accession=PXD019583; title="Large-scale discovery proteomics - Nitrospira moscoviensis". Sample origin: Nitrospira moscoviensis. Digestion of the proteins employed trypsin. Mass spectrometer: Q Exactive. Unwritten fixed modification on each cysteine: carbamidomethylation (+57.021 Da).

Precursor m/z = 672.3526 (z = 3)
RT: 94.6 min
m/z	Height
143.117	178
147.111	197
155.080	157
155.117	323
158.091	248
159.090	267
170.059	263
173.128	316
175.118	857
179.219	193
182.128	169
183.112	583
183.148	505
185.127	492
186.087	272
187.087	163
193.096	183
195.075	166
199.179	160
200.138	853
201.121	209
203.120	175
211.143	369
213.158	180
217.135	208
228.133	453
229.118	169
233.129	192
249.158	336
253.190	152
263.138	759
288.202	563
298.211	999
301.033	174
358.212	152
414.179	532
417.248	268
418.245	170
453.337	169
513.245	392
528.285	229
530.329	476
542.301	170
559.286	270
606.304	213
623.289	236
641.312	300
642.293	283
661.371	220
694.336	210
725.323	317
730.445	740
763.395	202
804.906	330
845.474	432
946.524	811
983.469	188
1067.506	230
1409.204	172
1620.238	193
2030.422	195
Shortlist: {"QVPMGQVETVTDSLIELR": "almost certain"}
Modified residues: none
Calculated mass: 2014.0405 Da
Mass error: -2.2 ppm
Cleavages seen: 10 of 17
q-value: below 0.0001
Protein match: Putative Quinol-cytochrome c reductase, FeS subunit, modulated with PRC-barrel (Modular protein) (NITMOv2_0734, A0A0K2G8A8)
Residues: 47-64
Annotation:
175.118,y1
200.138,a2
946.524,y8
730.445,y6
288.202,y2
414.179,int PMGQ
530.329,y4
228.133,b2
845.474,y7
513.245,b5
641.312,b6
642.293,int PMGQVE
417.248,y3
158.091,y1-NH3
623.289,b6-H2O